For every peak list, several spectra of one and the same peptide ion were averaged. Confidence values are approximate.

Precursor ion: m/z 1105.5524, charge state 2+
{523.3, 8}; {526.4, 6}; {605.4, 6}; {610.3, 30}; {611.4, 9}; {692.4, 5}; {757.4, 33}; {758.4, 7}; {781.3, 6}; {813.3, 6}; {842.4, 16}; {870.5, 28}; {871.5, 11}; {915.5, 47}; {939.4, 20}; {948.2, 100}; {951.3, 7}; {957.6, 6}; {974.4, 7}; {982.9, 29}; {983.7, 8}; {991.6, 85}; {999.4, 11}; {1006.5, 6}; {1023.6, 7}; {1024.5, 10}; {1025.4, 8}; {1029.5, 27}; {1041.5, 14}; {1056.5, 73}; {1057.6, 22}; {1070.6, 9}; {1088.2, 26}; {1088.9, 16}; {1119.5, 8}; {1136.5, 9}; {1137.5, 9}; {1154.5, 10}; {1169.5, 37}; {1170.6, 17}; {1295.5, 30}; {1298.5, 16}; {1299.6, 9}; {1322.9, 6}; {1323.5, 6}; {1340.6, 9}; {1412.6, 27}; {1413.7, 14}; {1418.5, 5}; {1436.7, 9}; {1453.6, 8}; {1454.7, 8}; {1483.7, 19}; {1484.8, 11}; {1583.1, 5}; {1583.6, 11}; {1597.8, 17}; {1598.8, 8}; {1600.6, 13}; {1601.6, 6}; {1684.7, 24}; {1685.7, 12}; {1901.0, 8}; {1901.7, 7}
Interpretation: VESPLSNANELGELFSNVYK
Est. probability: 99%
PTMs: none | Theoretical neutral mass: 2209.0903 Da | Backbone bonds with an ion: 15 of 19 | Protein: Actin-interacting protein 3 homolog (fat1, O13735)
Matched peaks: 948.2 y17²⁺, 991.6 y18²⁺, 1056.5 y9, 1169.5 y10, 757.4 y6, 610.3 y5, 870.5 y7, 1412.6 y12, 1684.7 y15, 1057.6 y9 isotope, 1483.7 y13, 1597.8 y14, 1170.6 y10 isotope, 1298.5 y11, 1413.7 y12 isotope, 1041.5 b10, 1600.6 b15, 1685.7 y15 isotope, 999.4 y8, 1583.6 b15-NH3, 1484.8 y13 isotope, 871.5 y7 isotope, 1024.5 b10-NH3, 1154.5 b11, 611.4 y5 isotope, 1340.6 b13, 1136.5 b11-H2O, 1436.7 b14-NH3, 1299.6 y11 isotope, 1454.7 b14 isotope, 1598.8 y14 isotope, 1901.0 b18, 1453.6 b14, 523.3 y4, 1025.4 b10-NH3 isotope, 1023.6 b10-H2O, 758.4 y6 isotope, 1601.6 b15 isotope, 1323.5 b13-NH3, 781.3 b8-NH3, 526.4 b5

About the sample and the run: Source organism: Schizosaccharomyces pombe. Spectra were acquired by CID fragmentation. Fragment m/z values are accurate only to about 0.5.